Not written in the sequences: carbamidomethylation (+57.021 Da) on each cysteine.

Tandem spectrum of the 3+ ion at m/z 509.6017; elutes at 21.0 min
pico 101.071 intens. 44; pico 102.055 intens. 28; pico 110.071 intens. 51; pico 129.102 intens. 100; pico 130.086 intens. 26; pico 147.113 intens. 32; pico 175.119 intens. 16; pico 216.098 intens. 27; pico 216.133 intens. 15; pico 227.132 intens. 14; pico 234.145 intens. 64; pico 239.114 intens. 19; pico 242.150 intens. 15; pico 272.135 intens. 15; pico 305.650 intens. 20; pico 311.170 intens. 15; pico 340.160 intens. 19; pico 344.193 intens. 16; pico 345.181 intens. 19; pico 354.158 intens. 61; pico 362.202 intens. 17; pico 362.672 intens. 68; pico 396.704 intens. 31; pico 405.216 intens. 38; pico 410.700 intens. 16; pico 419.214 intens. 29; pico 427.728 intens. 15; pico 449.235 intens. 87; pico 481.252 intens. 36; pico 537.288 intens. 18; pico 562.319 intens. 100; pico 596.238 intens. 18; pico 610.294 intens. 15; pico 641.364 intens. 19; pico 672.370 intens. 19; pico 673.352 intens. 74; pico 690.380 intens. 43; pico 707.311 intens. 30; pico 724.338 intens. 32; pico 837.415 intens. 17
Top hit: KNTHENIQLSQSK
Confidence: very strong
Formula: C63H107N21O23
Theoretical neutral mass: 1525.7849 Da
Precursor error: -1.0 ppm
Intensity explained: 82%
From protein: Membrane-bound glycerophospholipid O-acyltransferase 2 (MBOAT2, Q6ZWT7)
Residues: 472-484
Stretches of unproven order: K1-T3
Assignments: y1-H2O = 129.102, y5 = 562.319, y4 = 449.235, y6-NH3 = 673.352, b6^2 = 362.672, y2 = 234.145, b6-NH3^2 = 354.158, Imm-H = 110.071, Imm-Q = 101.071, y6 = 690.380, b4 = 481.252, b6 = 724.338, y1 = 147.113, b6-NH3 = 707.311, b7^2 = 419.214, Imm-E = 102.055, int NT = 216.098, y1-NH3 = 130.086, b5^2 = 305.650, int TH = 239.114, y6-H2O = 672.370, b7 = 837.415, y3 = 362.202, b3 = 344.193, b7-NH3^2 = 410.700, int IQ = 242.150, y2-H2O = 216.133, b5 = 610.294

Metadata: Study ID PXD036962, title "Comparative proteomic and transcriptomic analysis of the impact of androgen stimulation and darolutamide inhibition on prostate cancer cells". Organism: Homo sapiens. Protein cleavage by trypsin. Instrument: Q Exactive Plus (fragmentation by HCD).